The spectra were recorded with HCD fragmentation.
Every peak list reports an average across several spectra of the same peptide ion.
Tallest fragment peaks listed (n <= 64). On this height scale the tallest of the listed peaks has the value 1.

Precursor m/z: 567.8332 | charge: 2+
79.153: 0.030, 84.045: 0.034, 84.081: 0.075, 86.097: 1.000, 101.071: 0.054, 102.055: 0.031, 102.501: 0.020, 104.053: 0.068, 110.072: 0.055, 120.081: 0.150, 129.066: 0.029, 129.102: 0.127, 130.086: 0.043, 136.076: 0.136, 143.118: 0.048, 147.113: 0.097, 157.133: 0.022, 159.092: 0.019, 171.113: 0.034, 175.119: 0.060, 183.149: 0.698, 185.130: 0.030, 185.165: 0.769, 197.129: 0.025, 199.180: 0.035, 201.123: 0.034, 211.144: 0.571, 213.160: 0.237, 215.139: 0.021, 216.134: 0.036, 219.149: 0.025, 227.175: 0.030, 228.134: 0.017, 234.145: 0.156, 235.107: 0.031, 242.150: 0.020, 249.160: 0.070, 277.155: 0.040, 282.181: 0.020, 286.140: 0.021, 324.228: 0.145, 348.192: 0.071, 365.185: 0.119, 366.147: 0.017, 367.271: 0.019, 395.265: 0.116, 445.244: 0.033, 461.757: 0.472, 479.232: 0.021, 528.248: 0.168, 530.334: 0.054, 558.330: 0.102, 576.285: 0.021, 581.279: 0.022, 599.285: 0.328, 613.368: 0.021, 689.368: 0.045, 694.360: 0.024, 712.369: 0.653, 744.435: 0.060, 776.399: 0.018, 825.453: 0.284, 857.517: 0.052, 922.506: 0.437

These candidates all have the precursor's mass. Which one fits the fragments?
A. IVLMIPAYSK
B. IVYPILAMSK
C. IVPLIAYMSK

Selected: C, IVPLIAYMSK. A count of matched b and y ions gives 5 for A, 6 for B and 10 for C.

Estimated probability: 99%
Ions assigned: {"147.113": "y1", "234.145": "y2", "365.185": "y3", "528.248": "y4", "599.285": "y5", "712.369": "y6", "825.453": "y7", "922.506": "y8", "461.757": "y8++", "213.160": "b2", "129.102": "y1-H2O", "130.086": "y1-NH3", "216.134": "y2-H2O", "581.279": "y5-H2O", "694.360": "y6-H2O", "185.165": "a2", "157.133": "int(IA-CO)", "183.149": "int(PL-CO)", "185.130": "int(IA)", "197.129": "int(VP)", "199.180": "int(LI-CO)", "211.144": "int(PL)", "227.175": "int(LI)", "235.107": "int(AY)", "324.228": "int(PLI)", "348.192": "int(IAY)", "366.147": "int(AYM)", "395.265": "int(PLIA)", "479.232": "int(IAYM)", "558.330": "int(PLIAY)", "689.368": "int(PLIAYM)", "84.081": "immonium K-NH3", "86.097": "immonium L/I", "104.053": "immonium M", "136.076": "immonium Y"}